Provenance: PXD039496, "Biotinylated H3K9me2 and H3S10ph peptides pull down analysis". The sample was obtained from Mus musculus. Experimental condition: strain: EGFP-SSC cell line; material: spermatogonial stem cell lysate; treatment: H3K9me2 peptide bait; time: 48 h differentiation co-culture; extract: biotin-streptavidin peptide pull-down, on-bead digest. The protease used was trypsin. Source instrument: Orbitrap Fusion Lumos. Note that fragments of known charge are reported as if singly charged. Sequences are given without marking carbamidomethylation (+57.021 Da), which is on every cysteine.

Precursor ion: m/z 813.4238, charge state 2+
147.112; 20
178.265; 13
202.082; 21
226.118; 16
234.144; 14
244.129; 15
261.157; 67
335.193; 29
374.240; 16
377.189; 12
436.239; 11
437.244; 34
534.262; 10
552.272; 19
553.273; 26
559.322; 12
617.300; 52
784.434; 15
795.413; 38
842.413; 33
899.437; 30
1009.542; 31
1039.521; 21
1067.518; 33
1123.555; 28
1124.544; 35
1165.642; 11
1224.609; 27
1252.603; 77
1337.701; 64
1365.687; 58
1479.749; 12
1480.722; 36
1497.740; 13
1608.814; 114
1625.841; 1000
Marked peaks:
m/z 147.112: y1
m/z 261.157: y2
m/z 374.240: y3
m/z 559.322: y5
m/z 784.434: y8
m/z 1009.542: y10
m/z 1165.642: y11
m/z 202.082: b2
m/z 617.300: b6
m/z 842.413: b8
m/z 899.437: b9
m/z 1067.518: b11
m/z 534.262: b11^2
m/z 1124.544: b12
m/z 1252.603: b13
m/z 1365.687: b14
m/z 244.129: y2-17
m/z 1224.609: a13
m/z 1337.701: a14
m/z 1625.841: parent
m/z 226.118: int(GPA)
Candidate peptides:
* NSSATRPQGPAGQLNK (0.99)
Elemental formula: C66H112N24O24 | Error: +3.0 ppm | Intensity explained: 80% | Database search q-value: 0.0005 | Observed mass: 1624.833 Da | Residues the ladder does not order: N1-S2, S3-T5, P7-Q8, P10-A11